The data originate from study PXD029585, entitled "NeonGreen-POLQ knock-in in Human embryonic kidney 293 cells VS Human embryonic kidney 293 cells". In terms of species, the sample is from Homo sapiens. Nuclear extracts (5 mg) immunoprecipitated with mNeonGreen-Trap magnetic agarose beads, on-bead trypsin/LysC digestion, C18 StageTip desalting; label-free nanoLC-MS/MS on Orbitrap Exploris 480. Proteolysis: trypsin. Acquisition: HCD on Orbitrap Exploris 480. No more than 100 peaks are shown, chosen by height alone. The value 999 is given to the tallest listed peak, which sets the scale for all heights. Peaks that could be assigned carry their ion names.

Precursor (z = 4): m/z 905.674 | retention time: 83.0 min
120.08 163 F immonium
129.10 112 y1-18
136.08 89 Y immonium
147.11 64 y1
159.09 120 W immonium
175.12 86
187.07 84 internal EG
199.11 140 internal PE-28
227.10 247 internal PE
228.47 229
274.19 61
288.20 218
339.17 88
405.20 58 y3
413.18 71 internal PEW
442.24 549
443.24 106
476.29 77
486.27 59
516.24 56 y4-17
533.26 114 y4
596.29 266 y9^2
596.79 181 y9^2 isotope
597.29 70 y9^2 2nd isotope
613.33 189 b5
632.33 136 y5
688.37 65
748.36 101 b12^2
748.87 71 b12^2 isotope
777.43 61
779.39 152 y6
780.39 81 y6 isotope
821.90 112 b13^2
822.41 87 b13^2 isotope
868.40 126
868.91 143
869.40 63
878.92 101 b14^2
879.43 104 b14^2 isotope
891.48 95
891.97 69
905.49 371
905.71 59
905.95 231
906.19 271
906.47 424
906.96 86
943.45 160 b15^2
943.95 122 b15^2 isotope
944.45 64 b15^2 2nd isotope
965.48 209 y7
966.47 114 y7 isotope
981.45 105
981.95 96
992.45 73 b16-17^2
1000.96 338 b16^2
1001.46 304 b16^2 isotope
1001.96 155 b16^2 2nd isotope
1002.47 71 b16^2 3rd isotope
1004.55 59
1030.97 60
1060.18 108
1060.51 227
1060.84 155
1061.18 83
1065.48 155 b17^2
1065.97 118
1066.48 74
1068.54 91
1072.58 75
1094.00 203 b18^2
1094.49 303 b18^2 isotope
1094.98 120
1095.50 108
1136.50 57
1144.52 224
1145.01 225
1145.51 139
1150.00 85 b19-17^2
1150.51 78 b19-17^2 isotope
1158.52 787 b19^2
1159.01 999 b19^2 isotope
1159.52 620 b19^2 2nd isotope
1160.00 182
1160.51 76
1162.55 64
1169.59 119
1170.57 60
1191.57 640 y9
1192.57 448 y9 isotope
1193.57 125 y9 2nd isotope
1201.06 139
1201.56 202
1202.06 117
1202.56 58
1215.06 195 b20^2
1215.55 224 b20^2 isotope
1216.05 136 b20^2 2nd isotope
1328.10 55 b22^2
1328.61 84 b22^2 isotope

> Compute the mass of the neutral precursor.
A neutral mass of 3618.667 Da follows from (m/z − 1.00728) × 4.

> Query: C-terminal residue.
Lysine, K.

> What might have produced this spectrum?
RDLIDNSFNRYTFNEDEGELPEWFVQEEK
Chance of being right: 99%
Not ruled out: none

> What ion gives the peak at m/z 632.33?
m/z: 632.33 | Ion: y5 | Description: the last 5 residues (VQEEK), charge 1+